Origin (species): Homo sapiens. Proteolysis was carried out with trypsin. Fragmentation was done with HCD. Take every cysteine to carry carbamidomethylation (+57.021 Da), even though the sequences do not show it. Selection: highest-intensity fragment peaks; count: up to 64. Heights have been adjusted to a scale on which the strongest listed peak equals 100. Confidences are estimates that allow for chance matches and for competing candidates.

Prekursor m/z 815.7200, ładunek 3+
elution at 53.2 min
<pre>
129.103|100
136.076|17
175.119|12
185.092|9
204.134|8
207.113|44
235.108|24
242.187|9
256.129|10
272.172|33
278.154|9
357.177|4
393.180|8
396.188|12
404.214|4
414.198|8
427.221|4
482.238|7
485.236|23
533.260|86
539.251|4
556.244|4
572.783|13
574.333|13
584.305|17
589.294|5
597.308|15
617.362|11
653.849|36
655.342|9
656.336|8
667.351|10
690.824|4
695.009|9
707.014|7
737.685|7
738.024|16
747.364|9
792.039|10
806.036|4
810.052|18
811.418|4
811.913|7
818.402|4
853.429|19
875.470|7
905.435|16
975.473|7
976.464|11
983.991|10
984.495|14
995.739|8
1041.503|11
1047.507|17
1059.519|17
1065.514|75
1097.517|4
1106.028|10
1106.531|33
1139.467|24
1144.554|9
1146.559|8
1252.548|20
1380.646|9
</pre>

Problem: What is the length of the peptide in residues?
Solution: A total of 21 residues.

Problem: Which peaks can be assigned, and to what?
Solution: Y immonium (136.076), y1 (175.119), a2 (207.113), b2 (235.108), int. LK (242.187), y7 2+ (427.221), y4 (482.238), y9 2+ (533.260), y10 2+ (597.308), y11 2+ (653.849), y6 (667.351), b12 2+ (690.824), y19 3+ (737.685), y19 3+ isotope (738.024), y20 3+ (792.039), p-NH3 3+ (810.052), y14 2+ (811.418), y14 2+ isotope (811.913), y7 (853.429), y15 2+ (875.470), y17-NH3 2+ (975.473), y17 2+ (983.991), y17 2+ isotope (984.495), y18 2+ (1041.503), y9-H2O (1047.507), y9 (1065.514), y19-NH3 2+ (1097.517), y19 2+ (1106.028), b10 (1139.467), b11 (1252.548), b12 (1380.646)

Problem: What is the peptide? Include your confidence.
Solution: AYEDGCKTVDLKPDWGKGYSR
Certainty: confident